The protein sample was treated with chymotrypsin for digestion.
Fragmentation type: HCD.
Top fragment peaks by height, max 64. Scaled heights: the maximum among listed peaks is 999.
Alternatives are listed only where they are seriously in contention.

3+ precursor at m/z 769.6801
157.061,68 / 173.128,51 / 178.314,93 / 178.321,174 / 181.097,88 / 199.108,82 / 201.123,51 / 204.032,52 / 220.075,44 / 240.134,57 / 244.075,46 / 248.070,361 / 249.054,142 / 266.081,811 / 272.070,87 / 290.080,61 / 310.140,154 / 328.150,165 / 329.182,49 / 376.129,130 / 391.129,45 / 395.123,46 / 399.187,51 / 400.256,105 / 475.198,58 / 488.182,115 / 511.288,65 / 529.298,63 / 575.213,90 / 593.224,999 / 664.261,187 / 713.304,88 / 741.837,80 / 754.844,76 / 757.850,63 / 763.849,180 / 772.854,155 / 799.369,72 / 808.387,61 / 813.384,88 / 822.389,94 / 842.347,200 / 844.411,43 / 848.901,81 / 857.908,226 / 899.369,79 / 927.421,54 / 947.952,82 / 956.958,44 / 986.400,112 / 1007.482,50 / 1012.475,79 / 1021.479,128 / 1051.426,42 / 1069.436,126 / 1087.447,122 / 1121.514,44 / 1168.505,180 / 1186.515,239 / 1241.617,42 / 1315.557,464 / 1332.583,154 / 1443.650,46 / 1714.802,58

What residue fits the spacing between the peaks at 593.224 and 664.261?
The residue mass of alanine (A) is 71.037, which matches the gap of 71.037.

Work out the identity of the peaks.
- 266.081: y2+ +C[Carbamidomethyl]S
- 395.123: y3+ +E
- 593.224: y5+ +PT
- 664.261: y6+ +A
- 1121.514: y10+
- 248.070: b2+ +SC[Carbamidomethyl]
- 376.129: b3+ +Q
- 475.198: b4+ +V
- 713.304: b6+ +TH
- 842.347: b7+ +E
- 899.369: b8+ +G
- 986.400: b9+ +S
- 1087.447: b10+ +T
- 1186.515: b11+ +V
- 1315.557: b12+ +E
- 1443.650: b13+ +K
- 772.854: b14++ +T
- 822.389: b15++ +V
- 1714.802: b16+ +A
- 857.908: b16++
- 956.958: b18++ +PT
- 1021.479: b19++ +E
- 575.213: y5-H2O+
- 1069.436: b10-H2O+
- 1168.505: b11-H2O+
- 763.849: b14-H2O++
- 813.384: b15-H2O++
- 848.901: b16-H2O++
- 947.952: b18-H2O++
- 1012.475: b19-H2O++
- 220.075: a2+
- 173.128: internal-VT-CO
- 181.097: internal-PT-H2O
- 199.108: internal-PT
- 201.123: internal-VT
- 272.070: internal-EC[Carbamidomethyl]-H2O
- 290.080: internal-EC[Carbamidomethyl]
- 310.140: internal-PTE-H2O
- 328.150: internal-PTE
- 329.182: internal-QVT
- 391.129: internal-TEC[Carbamidomethyl]
- 399.187: internal-APTE
- 400.256: internal-KTVA
- 488.182: internal-PTEC[Carbamidomethyl]

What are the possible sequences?
SC[Carbamidomethyl]QVTHEGSTVEKTVAPTEC[Carbamidomethyl]S
Confidence: 99%

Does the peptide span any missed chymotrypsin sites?
There are none.

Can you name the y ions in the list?
y2, y3, y5, y6 and y10.

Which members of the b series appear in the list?
b2, b3, b4, b6, b7, b8, b9, b10, b11, b12, b13, b14, b15, b16, b18 and b19.